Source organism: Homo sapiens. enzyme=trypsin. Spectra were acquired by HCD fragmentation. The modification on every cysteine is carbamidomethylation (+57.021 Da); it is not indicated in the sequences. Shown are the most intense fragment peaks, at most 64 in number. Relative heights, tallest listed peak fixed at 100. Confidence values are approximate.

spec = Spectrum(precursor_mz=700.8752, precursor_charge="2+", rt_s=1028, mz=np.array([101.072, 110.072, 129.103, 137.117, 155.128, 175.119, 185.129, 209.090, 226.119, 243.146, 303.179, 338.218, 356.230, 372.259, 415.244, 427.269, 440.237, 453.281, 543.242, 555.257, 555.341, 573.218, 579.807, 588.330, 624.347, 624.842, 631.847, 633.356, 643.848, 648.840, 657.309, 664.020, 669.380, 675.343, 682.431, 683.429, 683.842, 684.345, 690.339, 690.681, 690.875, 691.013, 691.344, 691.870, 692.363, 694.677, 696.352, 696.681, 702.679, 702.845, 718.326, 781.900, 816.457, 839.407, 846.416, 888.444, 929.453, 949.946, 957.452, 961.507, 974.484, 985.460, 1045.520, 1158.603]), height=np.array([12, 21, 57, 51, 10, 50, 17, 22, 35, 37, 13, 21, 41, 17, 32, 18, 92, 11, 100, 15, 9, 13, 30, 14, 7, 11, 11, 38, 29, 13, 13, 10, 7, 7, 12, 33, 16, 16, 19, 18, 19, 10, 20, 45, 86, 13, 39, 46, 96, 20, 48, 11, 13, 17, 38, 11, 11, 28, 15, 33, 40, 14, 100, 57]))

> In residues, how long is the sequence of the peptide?
11 residues long.

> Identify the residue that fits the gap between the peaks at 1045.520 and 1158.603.
The residue matching the gap of 113.083 is leucine or isoleucine (L/I), residue mass 113.084.

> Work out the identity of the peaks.
101.07 [immonium Q] | 110.07 [immonium H] | 175.12 [y1] | 185.13 [internal LA] | 226.12 [b2-NH3] | 243.15 [b2] | 303.18 [y2] | 338.22 [b3-H2O] | 356.23 [b3] | 427.27 [b4] | 440.24 [y3] | 555.26 [y4] | 579.81 [y9++] | 643.85 [y10++] | 683.43 [b6] | 691.87 [precursor-H2O++] | 692.36 [precursor-NH3++] | 718.33 [y5] | 846.42 [y6] | 957.45 [y7-NH3] | 961.51 [b8] | 974.48 [y7] | 1045.52 [y8] | 1158.60 [y9]

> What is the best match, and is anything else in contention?
NKLAQKYDHQR
Probability: 0.99
Other candidates: -

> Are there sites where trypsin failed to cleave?
2, namely after K2 and K6.

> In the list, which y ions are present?
y1, y2, y3, y4, y5, y6, y7, y8, y9 and y10.

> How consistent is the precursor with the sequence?
We calculate m/z 700.8733, so the error is +2.7 ppm.

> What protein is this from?
Calponin-1 (CNN1, P51911), residues 20 to 30.